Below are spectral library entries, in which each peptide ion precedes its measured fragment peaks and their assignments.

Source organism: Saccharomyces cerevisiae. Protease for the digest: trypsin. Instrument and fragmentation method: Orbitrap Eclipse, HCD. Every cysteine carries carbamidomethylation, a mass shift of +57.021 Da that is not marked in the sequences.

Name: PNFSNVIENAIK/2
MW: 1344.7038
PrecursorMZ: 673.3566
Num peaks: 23
169.1320 21
181.6413 63
198.2946 23
205.0432 18
212.1021 85 b2
221.1278 30
224.8943 18
260.1979 20 y2
261.7675 27
359.1725 34 b3
512.2895 23
571.2567 24
574.3229 39 y5
687.4077 49 y6
713.4116 29
885.4947 27
889.4693 29
900.5148 35 y8
987.5447 86 y9
988.5327 48
1045.5861 67
1134.6110 100 y10
1248.6558 51 y11
Confidence in the match: 99%

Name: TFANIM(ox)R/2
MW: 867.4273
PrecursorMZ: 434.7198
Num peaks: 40
157.0974 6
157.1332 7
167.0815 5
175.1181 12 y1
177.1013 5
181.6338 17
183.1484 6
185.0910 11
185.1271 5
201.1226 17
218.9476 5
219.0797 5
221.1275 92 a2
234.5125 5
246.1801 5
247.2370 5
249.1232 14 b2
261.1538 5
281.2093 5
320.1575 9 b3
334.1060 12
362.2068 10
371.2373 12 y3-CH4SO
373.2085 9
391.1804 6
485.2824 15 y4-CH4SO
539.2914 6
549.2818 11 y4
550.2747 6
556.3190 100 y5-CH4SO
572.3388 34
584.3011 9
620.3181 53 y5
641.3832 6
701.4889 6
703.3862 7 y6-CH4SO
767.3907 6 y6
1142.8160 6
1518.9724 6
1752.5525 6
Confidence in the match: 98%